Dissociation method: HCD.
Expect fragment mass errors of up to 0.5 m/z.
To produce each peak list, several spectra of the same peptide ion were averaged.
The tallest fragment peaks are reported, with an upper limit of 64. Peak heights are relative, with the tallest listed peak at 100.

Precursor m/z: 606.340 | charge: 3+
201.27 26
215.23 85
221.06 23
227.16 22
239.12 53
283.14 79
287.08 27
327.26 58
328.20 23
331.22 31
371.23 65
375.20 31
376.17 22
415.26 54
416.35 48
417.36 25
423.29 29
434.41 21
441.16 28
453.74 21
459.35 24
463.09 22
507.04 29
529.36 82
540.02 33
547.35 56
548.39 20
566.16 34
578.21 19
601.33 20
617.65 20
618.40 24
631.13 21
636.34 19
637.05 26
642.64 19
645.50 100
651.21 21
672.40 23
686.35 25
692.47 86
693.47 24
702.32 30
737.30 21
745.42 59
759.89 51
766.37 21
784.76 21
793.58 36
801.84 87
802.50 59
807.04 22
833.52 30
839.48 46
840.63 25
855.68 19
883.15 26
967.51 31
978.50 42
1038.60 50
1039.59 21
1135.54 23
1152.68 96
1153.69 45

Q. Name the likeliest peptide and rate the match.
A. TLLSLHNAQFYLLQR [99%]

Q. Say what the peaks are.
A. 529.36 = y(4), 692.47 = y(5), 839.48 = y(6), 967.51 = y(7), 1038.60 = y(8), 1152.68 = y(9), 645.50 = y(10)²⁺, 702.32 = y(11)²⁺, 745.42 = y(12)²⁺, 801.84 = y(13)²⁺, 215.23 = b(2), 415.26 = b(4), 978.50 = b(9), 693.47 = y(5) 13C, 840.63 = y(6) 13C, 1039.59 = y(8) 13C, 1153.69 = y(9) 13C

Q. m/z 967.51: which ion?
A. Ion: y(7). m/z: 967.51. Corresponds to the last 7 residues (QFYLLQR), charge 1+.

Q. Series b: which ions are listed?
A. b2, b4 and b9.